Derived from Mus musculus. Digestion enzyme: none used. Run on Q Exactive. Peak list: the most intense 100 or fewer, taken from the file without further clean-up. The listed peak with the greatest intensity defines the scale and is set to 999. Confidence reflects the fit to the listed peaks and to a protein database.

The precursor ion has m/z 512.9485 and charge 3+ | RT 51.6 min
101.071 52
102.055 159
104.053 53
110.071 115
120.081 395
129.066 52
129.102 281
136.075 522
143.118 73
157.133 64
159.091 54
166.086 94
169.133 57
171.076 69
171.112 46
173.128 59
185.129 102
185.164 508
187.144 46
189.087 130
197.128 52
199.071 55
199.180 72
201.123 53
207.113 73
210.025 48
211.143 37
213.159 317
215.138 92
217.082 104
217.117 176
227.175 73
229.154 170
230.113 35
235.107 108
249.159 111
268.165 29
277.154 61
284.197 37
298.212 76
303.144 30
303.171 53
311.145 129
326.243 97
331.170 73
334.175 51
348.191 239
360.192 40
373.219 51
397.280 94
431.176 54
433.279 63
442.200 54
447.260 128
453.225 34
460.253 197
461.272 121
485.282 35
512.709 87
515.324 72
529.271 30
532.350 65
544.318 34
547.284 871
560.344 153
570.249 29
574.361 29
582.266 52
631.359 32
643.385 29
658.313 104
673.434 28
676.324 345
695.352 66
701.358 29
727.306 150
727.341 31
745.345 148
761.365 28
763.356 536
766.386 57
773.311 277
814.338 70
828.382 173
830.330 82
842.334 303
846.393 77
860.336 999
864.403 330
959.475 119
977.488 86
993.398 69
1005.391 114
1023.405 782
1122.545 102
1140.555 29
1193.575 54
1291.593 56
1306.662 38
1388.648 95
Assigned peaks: y2 = 217.117, y3 = 373.219, y4 = 460.253, y5 = 547.284, y6 = 676.324, y7 = 763.356, y8 = 864.403, y9 = 977.488, y10 = 1140.555, b2 = 213.159, b3 = 326.243, b4 = 397.280, b5 = 560.344, b6 = 673.434, y1-H2O = 102.055, y5-H2O = 529.271, y6-H2O = 658.313, y7-H2O = 745.345, y8-H2O = 846.393, y9-H2O = 959.475, y10-H2O = 1122.545, y11-H2O = 1193.575, y12-H2O = 1306.662, a2 = 185.164, a5 = 532.350, LLA internal = 298.212, SSR internal = 331.170, LAY internal = 348.191, LLAY internal = 461.272, imm. Y = 136.075
Best candidate: VLLAYLTSESSRPT [99%]
Mods: none
Monoisotopic mass: 1535.8195 Da
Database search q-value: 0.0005
Protein: Pregnancy zone protein (Pzp, Q61838)
Location: 1225-1238